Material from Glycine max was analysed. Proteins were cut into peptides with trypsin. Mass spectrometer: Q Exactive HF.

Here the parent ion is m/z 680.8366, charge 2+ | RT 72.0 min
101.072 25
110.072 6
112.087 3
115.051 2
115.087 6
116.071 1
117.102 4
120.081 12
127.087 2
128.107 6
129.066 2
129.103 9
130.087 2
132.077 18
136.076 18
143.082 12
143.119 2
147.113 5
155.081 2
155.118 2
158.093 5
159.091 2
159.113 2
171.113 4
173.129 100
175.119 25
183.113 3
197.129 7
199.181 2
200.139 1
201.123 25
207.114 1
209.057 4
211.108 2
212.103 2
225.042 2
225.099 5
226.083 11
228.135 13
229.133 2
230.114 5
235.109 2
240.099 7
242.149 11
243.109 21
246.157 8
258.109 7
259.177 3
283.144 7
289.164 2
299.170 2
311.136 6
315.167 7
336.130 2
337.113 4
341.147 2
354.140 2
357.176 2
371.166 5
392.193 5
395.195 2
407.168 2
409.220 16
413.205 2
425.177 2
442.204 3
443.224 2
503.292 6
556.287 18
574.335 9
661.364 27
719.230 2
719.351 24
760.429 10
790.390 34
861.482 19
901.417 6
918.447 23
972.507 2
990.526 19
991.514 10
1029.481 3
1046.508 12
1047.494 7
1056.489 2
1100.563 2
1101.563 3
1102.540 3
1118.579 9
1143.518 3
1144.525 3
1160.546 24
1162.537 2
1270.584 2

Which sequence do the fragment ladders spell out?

Converting the precursor at m/z 680.8366 (2+) to neutral mass gives 1359.659 Da.

y series, reading in from the C-terminus, initial value water plus a proton (19.018):
y1 175.119: +156.101 = R
y2 246.157: +71.038 = A
y3 409.220: +163.063 = Y
y4 556.287: +147.067 = F
y5 719.351: +163.064 = Y
y6 790.390: +71.039 = A
y7 918.447: +128.057 = Q
y8 1046.508: +128.061 = Q
y9 1160.546: +114.038 = N
Delta mass, final y ion to intact peptide (MH+): 200.12 = a gap, perhaps L/I + S, or T + V

b-ion series, N-terminus onward, starting at 1.007 (a proton):
b2 201.123: +200.116 = a gap, perhaps L/I + S, or T + V
b3 315.167: +114.044 = N
b4 443.224: +128.057 = Q

These singly charged ions give only part of the sequence: [200.116 Da]NQQAYFYAR.

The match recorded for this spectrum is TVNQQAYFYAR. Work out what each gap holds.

200.116 Da is TV, whose residues add up to 200.116.
Its calculated mass is 1359.657 Da, and the precursor gives 1359.659.

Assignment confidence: 99%
Fragment ions: y1 (175.119), y2 (246.157), y3 (409.220), y4 (556.287), y5 (719.351), y6 (790.390), y7 (918.447), y8 (1046.508), y9 (1160.546), b2 (201.123), b3 (315.167), b4 (443.224), y1-NH3 (158.093), y2-NH3 (229.133), y3-NH3 (392.193), y7-NH3 (901.417), y8-NH3 (1029.481), y9-NH3 (1143.518), b2-H2O (183.113), a2 (173.129), int(AY-CO) (207.114), int(AY) (235.109), int(NQ) (243.109), int(NQQ) (371.166), int(NQQA) (442.204), Q immonium (101.072), R-NH3 immonium (112.087), F immonium (120.081), Y immonium (136.076), y9-NH3 isotope (1144.525)
Further peaks fit a co-eluting peptide: AAVQETVSATLNR (2+, m/z 680.37): b2 (143.082), b3 (242.149), y2 (289.164), y4 (503.292), y5 (574.335), y6 (661.364), y7 (760.429), y8 (861.482), y9 (990.526), y10 (1118.579)